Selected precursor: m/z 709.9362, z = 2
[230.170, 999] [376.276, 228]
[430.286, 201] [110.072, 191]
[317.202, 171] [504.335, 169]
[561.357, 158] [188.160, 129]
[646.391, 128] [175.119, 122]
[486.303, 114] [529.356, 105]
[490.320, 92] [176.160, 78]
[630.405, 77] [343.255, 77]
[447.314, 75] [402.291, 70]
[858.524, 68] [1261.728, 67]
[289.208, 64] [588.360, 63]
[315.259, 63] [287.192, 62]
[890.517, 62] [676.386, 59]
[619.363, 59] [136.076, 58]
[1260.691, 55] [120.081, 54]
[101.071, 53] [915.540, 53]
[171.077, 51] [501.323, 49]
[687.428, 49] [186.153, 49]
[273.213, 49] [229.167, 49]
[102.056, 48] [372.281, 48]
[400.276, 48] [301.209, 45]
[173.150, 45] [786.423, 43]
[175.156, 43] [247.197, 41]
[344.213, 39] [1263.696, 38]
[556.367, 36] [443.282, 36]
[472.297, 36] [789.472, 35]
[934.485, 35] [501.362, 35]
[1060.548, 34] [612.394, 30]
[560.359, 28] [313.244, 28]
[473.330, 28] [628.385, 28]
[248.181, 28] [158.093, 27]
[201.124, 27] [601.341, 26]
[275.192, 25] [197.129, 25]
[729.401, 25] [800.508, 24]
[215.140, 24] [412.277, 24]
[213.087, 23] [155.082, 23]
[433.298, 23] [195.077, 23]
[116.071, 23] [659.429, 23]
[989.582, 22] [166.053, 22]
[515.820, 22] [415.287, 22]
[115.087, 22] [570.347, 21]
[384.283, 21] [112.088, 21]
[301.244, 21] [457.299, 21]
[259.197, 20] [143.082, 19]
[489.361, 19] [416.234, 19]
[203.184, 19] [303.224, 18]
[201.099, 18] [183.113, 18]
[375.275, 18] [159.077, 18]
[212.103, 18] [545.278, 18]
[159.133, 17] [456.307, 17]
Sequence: [TMT6plex]-LSVLTGDQK[TMT6plex] (0.50); or [TMT6plex]-LSVTLGDQK[TMT6plex] (0.50)
Fragment ions (first sequence): Imm-Q 101.071, tag ion 230.170, a1 315.259, b1 343.255, y1 376.276, a2 402.291, b2-H2O 412.277, b2 430.286, a3 501.362, y2 504.335, b3 529.356, y3 619.363, y4 676.386, b6 800.508, y6 890.517, b7 915.540, y7 989.582

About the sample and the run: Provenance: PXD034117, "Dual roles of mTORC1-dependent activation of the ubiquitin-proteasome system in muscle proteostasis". Source organism: Mus musculus. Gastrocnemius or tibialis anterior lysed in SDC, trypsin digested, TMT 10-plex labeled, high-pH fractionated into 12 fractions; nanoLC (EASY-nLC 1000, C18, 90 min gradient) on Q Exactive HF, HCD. Sample details: material: skeletal muscle. For digestion, trypsin was used. For these measurements the instrument was Q Exactive HF.